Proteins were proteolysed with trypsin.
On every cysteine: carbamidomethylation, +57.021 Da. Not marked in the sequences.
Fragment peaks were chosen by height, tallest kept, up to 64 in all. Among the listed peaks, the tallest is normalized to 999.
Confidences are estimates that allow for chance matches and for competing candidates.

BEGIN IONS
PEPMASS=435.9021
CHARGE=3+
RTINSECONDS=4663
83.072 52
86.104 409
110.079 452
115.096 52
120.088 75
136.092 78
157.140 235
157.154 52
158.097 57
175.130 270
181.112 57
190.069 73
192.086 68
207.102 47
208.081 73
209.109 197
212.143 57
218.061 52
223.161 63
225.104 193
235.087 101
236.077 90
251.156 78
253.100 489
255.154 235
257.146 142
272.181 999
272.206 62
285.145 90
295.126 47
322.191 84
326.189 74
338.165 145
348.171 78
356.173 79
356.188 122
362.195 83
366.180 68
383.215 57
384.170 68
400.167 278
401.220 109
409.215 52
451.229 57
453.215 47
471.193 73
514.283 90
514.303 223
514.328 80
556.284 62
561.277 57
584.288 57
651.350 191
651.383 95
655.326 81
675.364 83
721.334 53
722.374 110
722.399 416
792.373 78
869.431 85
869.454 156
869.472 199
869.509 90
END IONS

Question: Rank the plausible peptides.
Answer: ALDHFAHLEPR
Conf.: 99%
Other candidates: n/a

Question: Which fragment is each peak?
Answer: y6 722.40; y4 514.30; y5 651.35; y7 869.45; y3 401.22; b6 655.33; b7 792.37; y5²⁺ 326.19; y9²⁺ 561.28; b5 584.29

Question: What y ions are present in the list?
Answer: y3, y4, y5, y6, y7 and y9.